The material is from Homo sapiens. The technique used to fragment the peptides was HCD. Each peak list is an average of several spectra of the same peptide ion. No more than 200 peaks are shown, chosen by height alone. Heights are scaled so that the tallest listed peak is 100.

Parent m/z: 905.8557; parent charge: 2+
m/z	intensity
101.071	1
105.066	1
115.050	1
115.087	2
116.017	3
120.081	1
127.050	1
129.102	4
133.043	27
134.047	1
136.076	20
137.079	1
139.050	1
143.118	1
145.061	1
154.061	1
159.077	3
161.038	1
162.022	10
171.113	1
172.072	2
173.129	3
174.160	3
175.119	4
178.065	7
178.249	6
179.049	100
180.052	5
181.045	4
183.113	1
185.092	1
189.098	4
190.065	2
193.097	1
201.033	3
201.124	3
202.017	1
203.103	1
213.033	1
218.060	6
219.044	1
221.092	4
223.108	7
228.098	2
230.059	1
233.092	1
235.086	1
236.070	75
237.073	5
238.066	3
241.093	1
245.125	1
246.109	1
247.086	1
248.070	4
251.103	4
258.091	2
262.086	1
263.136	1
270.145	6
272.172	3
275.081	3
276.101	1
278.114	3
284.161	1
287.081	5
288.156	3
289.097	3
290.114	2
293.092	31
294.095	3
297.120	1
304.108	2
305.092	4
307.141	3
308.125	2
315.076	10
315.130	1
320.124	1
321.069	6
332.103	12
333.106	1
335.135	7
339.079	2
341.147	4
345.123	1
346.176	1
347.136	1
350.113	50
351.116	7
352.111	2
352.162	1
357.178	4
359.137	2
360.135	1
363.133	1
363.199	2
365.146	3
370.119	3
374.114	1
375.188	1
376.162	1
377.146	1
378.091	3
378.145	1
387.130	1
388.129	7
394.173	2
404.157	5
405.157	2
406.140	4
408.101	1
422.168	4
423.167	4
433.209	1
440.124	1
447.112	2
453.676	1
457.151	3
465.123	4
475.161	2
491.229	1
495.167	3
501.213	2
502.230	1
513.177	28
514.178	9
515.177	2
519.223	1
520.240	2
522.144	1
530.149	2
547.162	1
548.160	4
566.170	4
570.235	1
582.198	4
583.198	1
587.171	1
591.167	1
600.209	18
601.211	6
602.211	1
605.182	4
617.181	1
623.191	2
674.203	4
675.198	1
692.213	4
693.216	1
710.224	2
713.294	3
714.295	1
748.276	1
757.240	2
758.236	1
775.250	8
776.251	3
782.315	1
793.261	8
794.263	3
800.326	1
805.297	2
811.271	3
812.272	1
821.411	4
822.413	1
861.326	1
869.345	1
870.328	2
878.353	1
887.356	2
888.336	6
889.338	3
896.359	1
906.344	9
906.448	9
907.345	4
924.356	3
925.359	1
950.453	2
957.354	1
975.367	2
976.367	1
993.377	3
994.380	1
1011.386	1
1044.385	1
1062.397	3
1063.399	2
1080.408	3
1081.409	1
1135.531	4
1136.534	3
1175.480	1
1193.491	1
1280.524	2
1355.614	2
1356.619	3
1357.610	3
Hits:
* TGSC(+57.02)C(+57.02)GSTLSSLSYGGGC(+57.02), 0.99
Molecular formula: C69H111N21O30S3 | Share of listed intensity explained: 69% | Bond coverage: 16 of 17 | Order not fixed by the main ion series: T1-G2
Peak assignments: 179.049 y1, 236.070 y2, 293.092 y3, 350.113 y4, 513.177 y5, 600.209 y6, 713.294 y7, 800.326 y8, 887.356 y9, 159.077 b2, 246.109 b3, 406.140 b4, 566.170 b5, 623.191 b6, 710.224 b7, 811.271 b8, 924.356 b9, 1011.386 b10, 161.038 y1-H2O, 218.060 y2-H2O, 275.081 y3-H2O, 332.103 y4-H2O, 582.198 y6-H2O, 782.315 y8-H2O, 869.345 y9-H2O, 228.098 b3-H2O, 388.129 b4-H2O, 548.160 b5-H2O, 605.182 b6-H2O, 692.213 b7-H2O, 793.261 b8-H2O, 993.377 b10-H2O, 1080.408 b11-H2O, 1193.491 b12-H2O, 1280.524 b13-H2O, 378.145 a4, 896.359 a9, 115.050 int. GG, 127.050 int. GS-H2O, 145.061 int. GS, 172.072 int. GGG, 173.129 int. LS-CO, 183.113 int. LS-H2O, 193.097 int. YG-CO, 201.124 int. LS, 221.092 int. YG, 223.108 int. SY-CO, 230.059 int. SC(+57.02)-H2O, 233.092 int. SY-H2O, 248.070 int. SC(+57.02), 251.103 int. SY, 270.145 int. LSS-H2O, 278.114 int. YGG, 287.081 int. GSC(+57.02)-H2O, 288.156 int. LSS, 290.114 int. SYG-H2O, 305.092 int. GSC(+57.02), 308.125 int. SYG, 321.069 int. C(+57.02)C(+57.02), 335.135 int. YGGG, 365.146 int. SYGG, 375.188 int. SSLS, 378.091 int. C(+57.02)C(+57.02)G, 408.101 int. SC(+57.02)C(+57.02), 465.123 int. GSC(+57.02)C(+57.02), 133.043 imm C(cam), 136.076 imm Y, 134.047 imm C(cam) 13C, 137.079 imm Y 13C, 180.052 y1 13C, 237.073 y2 13C, 294.095 y3 13C, 333.106 y4-H2O 13C, 351.116 y4 13C, 514.178 y5 13C, 515.177 y5 13C2, 583.198 y6-H2O 13C, 601.211 y6 13C, 602.211 y6 13C2, 693.216 b7-H2O 13C, 714.295 y7 13C, 794.263 b8-H2O 13C, 812.272 b8 13C, 925.359 b9 13C, 994.380 b10-H2O 13C, 1081.409 b11-H2O 13C